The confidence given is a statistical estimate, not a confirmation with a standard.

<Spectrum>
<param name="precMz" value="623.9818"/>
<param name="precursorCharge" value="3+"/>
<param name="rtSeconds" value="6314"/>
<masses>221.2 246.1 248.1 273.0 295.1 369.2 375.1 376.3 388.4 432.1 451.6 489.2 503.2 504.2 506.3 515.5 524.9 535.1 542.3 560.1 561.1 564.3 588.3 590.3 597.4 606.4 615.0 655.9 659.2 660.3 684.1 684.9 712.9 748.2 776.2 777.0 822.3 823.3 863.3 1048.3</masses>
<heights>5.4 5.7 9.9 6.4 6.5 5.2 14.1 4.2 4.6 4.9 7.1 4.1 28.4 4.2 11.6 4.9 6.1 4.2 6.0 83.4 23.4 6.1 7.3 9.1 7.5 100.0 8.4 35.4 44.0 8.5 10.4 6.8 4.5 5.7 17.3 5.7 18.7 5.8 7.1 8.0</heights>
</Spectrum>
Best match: (tmt)-YIQDLDAC(cam)ETGTVR
Assignment confidence: favoured
Measured neutral mass: 1868.924 Da
Peaks accounted for:
- y3, 375.1
- y4, 432.1
- b2, 506.3
- b7^2, 524.9
- a3, 606.4
- b11^2, 748.2
- y7, 822.3
- y7 iso1, 823.3
- b7, 1048.3

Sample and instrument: The specimen is from Homo sapiens. The sample: material: cells (streptavidin-enriched proximity-labeled proteins); genotype: doxycycline-inducible AT1R-APEX overexpression; extract: biotin-streptavidin enrichment; method: TMT multiplexed labeling, Orbitrap. The peptides come from proteins digested with trypsin. Fragmented using CID. The fragment scans are low resolution (about ±0.5 m/z).